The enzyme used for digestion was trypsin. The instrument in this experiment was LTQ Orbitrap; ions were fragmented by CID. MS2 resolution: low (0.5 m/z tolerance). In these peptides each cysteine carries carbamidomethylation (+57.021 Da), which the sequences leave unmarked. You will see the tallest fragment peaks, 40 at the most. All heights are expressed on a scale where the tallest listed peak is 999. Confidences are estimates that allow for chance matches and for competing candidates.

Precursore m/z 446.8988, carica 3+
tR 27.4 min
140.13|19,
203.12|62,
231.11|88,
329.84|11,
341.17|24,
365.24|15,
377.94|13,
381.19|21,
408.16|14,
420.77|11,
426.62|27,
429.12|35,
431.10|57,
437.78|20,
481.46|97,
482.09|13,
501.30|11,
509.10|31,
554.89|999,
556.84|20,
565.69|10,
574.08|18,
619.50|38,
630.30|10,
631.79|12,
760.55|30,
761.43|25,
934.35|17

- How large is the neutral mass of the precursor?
  Using (m/z − 1.00728) × 3, the mass is 1337.675 Da.

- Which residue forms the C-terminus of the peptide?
  R (arginine).

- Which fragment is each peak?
  481.46 = y8++, 554.89 = y9++, 619.50 = y10++, 231.11 = b2+, 341.17 = b5++, 203.12 = a2+

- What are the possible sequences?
  TEFFRPALSDR (confidence 99%)